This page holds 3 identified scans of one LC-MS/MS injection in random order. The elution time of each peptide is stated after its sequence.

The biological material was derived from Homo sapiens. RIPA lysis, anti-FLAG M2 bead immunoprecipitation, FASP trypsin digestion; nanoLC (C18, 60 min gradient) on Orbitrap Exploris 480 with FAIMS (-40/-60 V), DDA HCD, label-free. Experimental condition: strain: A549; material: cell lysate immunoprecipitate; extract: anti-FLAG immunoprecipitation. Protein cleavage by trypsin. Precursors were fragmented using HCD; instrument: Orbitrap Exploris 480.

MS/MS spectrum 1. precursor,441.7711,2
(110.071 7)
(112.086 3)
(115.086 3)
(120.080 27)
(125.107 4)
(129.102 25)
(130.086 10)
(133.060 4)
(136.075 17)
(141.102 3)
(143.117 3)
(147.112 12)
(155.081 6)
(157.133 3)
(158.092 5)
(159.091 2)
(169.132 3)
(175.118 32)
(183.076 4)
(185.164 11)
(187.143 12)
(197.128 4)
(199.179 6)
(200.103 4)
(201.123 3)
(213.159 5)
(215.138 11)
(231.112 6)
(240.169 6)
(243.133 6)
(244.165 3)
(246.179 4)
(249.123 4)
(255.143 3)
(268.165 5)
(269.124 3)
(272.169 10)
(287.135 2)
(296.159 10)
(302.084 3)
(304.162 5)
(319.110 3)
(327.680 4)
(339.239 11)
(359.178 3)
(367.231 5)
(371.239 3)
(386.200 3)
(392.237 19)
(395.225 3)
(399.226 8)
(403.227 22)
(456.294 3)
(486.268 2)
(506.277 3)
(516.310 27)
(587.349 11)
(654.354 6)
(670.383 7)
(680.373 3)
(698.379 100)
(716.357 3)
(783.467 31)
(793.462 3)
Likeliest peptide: VIT[Dehydrated]ALVER - 0.90
Annotation: immonium R-NH3 112.086 | y1-NH3 158.092 | y1 175.118 | a2 185.164 | b2 213.159 | internal-IT[Dehydrated]A 268.165 | y2-NH3 287.135 | y2 304.162 | a4 339.239 | b4 367.231 | y3-NH3 386.200 | y7++ 392.237 | y3 403.227 | y4 516.310 | y5 587.349 | y6 670.383 | y7 783.467
Elution time: 29.2 minutes

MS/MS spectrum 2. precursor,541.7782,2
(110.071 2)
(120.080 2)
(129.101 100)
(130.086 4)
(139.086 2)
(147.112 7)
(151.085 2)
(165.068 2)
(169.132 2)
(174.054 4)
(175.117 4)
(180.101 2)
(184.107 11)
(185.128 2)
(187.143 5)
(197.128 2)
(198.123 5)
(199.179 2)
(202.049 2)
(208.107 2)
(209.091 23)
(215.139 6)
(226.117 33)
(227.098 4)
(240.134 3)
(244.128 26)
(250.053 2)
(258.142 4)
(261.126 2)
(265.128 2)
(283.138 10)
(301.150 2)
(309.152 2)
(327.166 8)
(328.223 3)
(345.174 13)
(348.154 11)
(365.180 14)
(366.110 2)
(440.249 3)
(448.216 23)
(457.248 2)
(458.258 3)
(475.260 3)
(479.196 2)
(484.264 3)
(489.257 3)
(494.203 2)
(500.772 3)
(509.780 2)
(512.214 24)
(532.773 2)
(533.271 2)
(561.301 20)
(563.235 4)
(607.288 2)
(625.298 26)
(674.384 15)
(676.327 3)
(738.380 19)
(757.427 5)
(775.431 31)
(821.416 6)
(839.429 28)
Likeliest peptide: DKTIIM[Oxidation]W[Dioxidation]K - 0.90
Annotation: y1-H2O 129.101 | y1-NH3 130.086 | y1 147.112 | internal-TI-CO 187.143 | internal-TI-H2O 197.128 | internal-TI 215.139 | b2-H2O 226.117 | b2 244.128 | internal-IM[Oxidation] 261.126 | b3-H2O 327.166 | internal-TII 328.223 | b3 345.174 | y2-NH3 348.154 | y2 365.180 | internal-M[Oxidation]W[Dioxidation] 366.110 | b4-H2O 440.249 | y3-CH4SO 448.216 | b4 458.258 | y7-H2O++ 475.260 | internal-IM[Oxidation]W[Dioxidation] 479.196 | y7++ 484.264 | y3-H2O 494.203 | precursor-CH4SO++ 509.780 | y3 512.214 | precursor-H2O++ 532.773 | precursor-H2O++ iso1 533.271 | y4-CH4SO 561.301 | y4-H2O 607.288 | y4 625.298 | y5-CH4SO 674.384 | y5 738.380 | y6-CH4SO 775.431 | y6-H2O 821.416 | y6 839.429
Elution time: 26.6 minutes

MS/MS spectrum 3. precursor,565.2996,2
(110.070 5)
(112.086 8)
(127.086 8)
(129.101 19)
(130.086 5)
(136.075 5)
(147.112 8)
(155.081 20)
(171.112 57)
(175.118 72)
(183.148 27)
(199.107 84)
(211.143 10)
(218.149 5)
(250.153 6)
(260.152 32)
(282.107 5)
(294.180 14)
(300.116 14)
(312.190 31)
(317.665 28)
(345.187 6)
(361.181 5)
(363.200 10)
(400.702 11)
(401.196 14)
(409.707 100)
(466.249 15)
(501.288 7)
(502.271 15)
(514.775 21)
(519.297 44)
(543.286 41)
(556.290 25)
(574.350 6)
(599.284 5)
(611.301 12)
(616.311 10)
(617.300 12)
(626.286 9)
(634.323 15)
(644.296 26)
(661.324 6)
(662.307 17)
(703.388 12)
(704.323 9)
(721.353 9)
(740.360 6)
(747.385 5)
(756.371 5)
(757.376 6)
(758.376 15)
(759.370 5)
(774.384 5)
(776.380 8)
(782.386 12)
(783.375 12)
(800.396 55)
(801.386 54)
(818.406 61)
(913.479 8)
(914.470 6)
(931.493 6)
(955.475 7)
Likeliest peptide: TPIPSDSTRR - 0.99
Annotation: immonium R-NH3 112.086 | a2 171.112 | y1 175.118 | internal-PI-CO 183.148 | b2 199.107 | internal-PI 211.143 | internal-PSD-H2O 282.107 | b3-H2O 294.180 | internal-PSD 300.116 | b3 312.190 | y5++ 317.665 | internal-STR 345.187 | y6++ 361.181 | y7-H2O++ 400.702 | y7-NH3++ 401.196 | y7++ 409.707 | y8++ 466.249 | y4-H2O 501.288 | y4-NH3 502.271 | y9++ 514.775 | y4 519.297 | precursor-H2O++ 556.290 | b6 611.301 | y5-H2O 616.311 | y5-NH3 617.300 | y5 634.323 | internal-PSDSTR 644.296 | y6-NH3 704.323 | y6 721.353 | y7-H2O 800.396 | y7-NH3 801.386 | y7 818.406 | y8-H2O 913.479 | y8-NH3 914.470 | y8 931.493 | b9 955.475
Elution time: 25.8 minutes